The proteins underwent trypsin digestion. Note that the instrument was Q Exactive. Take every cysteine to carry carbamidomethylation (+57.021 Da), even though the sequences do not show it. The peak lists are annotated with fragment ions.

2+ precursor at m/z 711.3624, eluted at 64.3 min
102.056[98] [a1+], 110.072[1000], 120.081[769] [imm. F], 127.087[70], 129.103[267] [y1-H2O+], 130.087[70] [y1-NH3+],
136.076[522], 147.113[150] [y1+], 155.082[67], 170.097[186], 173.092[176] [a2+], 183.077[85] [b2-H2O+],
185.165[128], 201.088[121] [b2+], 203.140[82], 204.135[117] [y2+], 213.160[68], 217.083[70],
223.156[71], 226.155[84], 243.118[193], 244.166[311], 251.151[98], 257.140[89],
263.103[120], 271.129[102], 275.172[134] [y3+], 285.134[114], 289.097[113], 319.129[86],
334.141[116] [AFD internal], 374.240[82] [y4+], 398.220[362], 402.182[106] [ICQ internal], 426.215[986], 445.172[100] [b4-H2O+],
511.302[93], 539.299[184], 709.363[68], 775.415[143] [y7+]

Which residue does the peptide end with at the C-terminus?
Residue: lysine (K).

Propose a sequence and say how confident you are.
EAFDAICQLVAGK
Probability: 99%
Other possibilities: none found